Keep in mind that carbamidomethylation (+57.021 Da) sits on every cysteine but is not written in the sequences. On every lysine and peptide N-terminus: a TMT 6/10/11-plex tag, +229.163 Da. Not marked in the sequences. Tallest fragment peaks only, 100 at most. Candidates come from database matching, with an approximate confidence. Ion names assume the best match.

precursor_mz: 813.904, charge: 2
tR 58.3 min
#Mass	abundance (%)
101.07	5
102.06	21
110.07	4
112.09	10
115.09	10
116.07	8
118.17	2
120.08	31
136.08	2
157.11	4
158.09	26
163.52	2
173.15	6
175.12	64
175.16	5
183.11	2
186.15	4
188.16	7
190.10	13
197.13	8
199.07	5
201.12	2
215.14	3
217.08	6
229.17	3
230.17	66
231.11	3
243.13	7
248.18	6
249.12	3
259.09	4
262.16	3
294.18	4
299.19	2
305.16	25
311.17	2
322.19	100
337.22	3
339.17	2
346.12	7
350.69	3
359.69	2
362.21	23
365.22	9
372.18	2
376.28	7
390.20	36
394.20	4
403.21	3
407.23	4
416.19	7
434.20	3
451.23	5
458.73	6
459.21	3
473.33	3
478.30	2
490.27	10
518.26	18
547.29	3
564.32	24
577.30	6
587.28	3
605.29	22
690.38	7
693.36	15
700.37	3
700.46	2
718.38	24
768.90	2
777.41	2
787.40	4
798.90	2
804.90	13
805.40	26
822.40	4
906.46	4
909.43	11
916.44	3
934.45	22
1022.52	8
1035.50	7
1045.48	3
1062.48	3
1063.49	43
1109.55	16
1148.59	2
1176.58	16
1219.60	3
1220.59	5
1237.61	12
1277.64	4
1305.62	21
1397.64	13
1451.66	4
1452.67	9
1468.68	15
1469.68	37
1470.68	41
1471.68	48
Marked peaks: {"y1": 175.12, "y2": 322.19, "y3": 451.23, "y4": 564.32, "y5": 693.36, "y6": 822.40, "y7": 909.43, "y8": 1022.52, "y9": 1109.55, "y10": 1237.61, "b1": 390.20, "b2": 518.26, "b3": 605.29, "b4": 718.38, "b5": 805.40, "b6": 934.45, "b7": 1063.49, "b8": 1176.58, "b9": 1305.62, "y1-H2O": 157.11, "y1-NH3": 158.09, "y2-NH3": 305.16, "y3-NH3": 434.20, "y4-NH3": 547.29, "y10-H2O": 1219.60, "y10-NH3": 1220.59, "b3-H2O": 587.28, "b4-H2O": 700.37, "b5-H2O": 787.40, "b6-H2O": 916.44, "b7-H2O": 1045.48, "a1": 362.21, "a2": 490.27, "a3": 577.30, "a4": 690.38, "a5": 777.41, "a6": 906.46, "a7": 1035.50, "a8": 1148.59, "a9": 1277.64, "parent-H2O++": 804.90, "int(SL-H2O)": 183.11, "int(SE-H2O)": 199.07, "int(SL)": 201.12, "int(EL-CO)": 215.14, "int(SE)": 217.08, "int(EL)": 243.13, "int(EE)": 259.09, "int(SEE)": 346.12, "int(EEL)": 372.18, "int(LSEE)": 459.21, "imm(Q)": 101.07, "imm(E)": 102.06, "imm(R-NH3)": 112.09, "imm(F)": 120.08, "whole tag": 230.17}
Assignment: CQSLSEELEFR
Confidence in the match: 99%
Lower-ranked matches: nothing close
Theoretical neutral mass: 1625.7922 Da | Explained intensity: 71% | Source protein: Lamin B2 (LMNB2, A0A669DUM8) | Position in protein: 211-221 | Organism: Oreochromis niloticus | Precursor neutral mass: 1625.793 Da

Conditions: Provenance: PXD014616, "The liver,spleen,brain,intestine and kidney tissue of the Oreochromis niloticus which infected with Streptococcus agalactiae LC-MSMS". Taxonomy: Oreochromis niloticus niloticus. Experimental condition: fraction: 5. The digesting enzyme was trypsin. Tandem mass spectra were obtained on Q Exactive by means of HCD fragmentation.